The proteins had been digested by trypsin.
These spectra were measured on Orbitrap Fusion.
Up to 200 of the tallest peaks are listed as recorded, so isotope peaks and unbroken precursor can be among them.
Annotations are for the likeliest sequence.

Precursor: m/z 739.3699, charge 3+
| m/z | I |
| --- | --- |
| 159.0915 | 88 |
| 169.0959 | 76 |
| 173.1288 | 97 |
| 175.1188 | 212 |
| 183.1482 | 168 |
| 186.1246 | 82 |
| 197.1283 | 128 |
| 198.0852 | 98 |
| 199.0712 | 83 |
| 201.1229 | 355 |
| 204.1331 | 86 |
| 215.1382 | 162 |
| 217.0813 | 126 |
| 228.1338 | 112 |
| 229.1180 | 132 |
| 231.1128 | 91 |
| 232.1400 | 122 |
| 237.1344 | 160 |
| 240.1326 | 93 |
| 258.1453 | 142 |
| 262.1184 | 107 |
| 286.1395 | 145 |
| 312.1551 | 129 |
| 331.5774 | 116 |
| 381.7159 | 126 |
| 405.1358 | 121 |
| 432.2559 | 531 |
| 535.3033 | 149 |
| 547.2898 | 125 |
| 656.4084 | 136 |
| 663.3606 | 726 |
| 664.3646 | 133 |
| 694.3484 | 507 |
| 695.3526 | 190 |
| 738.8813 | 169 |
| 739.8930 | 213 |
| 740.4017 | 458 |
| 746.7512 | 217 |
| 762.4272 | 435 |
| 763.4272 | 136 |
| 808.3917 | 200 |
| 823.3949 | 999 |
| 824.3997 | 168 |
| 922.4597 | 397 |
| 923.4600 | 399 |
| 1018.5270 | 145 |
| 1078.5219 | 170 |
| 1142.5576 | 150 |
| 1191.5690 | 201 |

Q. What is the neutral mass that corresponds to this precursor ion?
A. Result 2215.088 Da; calc: (m/z − 1.00728) × 3.

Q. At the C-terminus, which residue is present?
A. R = arginine.

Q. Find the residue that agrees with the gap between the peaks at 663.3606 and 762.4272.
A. They sit 99.0666 apart, and that matches valine (V) (residue mass 99.0684).

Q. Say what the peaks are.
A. 175.1188 (y1 +R), 432.2559 (y4 +SGL), 547.2898 (y5 +D), 694.3484 (y6 +F), 823.3949 (y7 +E), 922.4597 (y8 +V), 237.1344 (b2 +VH), 535.3033 (b5 +GLQ), 663.3606 (b6 +Q), 762.4272 (b7 +V), 381.7159 (b7 2+), 1018.5270 (b10 +QAG), 1191.5690 (y11-CH4SO), 201.1229 (internal VE-CO), 228.1338 (internal QV), 229.1180 (internal VE), 240.1326 (internal SGL-H2O), 258.1453 (internal SGL), 664.3646 (b6 isotope), 695.3526 (y6 isotope), 763.4272 (b7 isotope), 824.3997 (y7 isotope), 923.4600 (y8 isotope)

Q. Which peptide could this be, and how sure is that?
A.
- VHGLQQVQAGEM(+15.99)VEFDSGLR [fairly high]

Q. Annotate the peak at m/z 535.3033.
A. m/z 535.3033 is b5: the first 5 residues (VHGLQ), charge 1+.

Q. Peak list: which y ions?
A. y1, y4, y5, y6, y7 and y8.